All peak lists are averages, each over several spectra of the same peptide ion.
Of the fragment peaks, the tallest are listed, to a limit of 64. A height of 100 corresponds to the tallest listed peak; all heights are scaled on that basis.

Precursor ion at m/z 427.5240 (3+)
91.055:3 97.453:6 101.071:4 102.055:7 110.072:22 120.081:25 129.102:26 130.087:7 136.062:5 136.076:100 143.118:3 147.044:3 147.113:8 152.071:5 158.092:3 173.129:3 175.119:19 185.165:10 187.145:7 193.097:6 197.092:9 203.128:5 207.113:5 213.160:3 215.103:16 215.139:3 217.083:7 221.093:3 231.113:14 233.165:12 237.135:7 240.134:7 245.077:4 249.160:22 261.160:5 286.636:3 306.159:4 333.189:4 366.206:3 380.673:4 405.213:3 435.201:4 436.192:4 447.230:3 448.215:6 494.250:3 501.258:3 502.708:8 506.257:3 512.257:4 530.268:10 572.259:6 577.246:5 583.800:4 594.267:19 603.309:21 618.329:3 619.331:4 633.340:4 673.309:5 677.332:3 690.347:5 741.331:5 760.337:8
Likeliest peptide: YLN(deam)ESTHEMR, 99%
Molecular formula: C53H81N15O20S
Theoretical neutral mass: 1279.5503 Da
Matched intensity: 40%
Explained peaks: 175.119 -> y_1; 306.159 -> y_2; 435.201 -> y_3; 572.259 -> y_4; 286.636 -> y_4^2+; 673.309 -> y_5; 760.337 -> y_6; 380.673 -> y_6^2+; 502.708 -> y_8^2+; 158.092 -> y_1-NH3; 436.192 -> y_7-H2O^2+; 249.160 -> a_2; 102.055 -> E immonium; 110.072 -> H immonium; 136.076 -> Y immonium

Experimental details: The sample comes from Escherichia coli. The fragments were produced by HCD.